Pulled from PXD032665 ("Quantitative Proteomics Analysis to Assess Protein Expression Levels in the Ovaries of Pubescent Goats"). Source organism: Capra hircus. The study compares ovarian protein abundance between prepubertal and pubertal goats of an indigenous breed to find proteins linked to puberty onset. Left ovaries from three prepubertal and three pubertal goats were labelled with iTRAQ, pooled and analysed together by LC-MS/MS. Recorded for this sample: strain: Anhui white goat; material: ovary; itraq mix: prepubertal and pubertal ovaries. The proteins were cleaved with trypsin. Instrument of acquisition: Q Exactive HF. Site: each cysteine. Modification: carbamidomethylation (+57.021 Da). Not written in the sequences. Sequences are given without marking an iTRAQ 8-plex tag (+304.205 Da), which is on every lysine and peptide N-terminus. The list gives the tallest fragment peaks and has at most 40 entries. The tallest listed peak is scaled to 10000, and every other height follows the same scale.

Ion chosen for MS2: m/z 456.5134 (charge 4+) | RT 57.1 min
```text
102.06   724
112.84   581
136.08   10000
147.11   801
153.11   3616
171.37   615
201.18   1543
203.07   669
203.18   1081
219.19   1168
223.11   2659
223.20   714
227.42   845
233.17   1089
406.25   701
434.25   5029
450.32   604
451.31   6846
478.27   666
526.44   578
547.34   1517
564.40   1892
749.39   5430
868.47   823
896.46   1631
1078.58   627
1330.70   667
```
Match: ELSDFISYLK
Match probability: 0.99
PTMs: only the fixed ones
Formula: C71[13C]14H135N17[15N]2O24
Calculated monoisotopic mass: 1822.0338 Da
Matched intensity: 66%
Observed mass: 1822.024 Da
Interpreted peaks:
immonium E	102.06
immonium Y	136.08
SD internal	203.07
a1	406.25
b1	434.25
y1	451.31
b2	547.34
y2	564.40
b4	749.39
a5	868.47
b5	896.46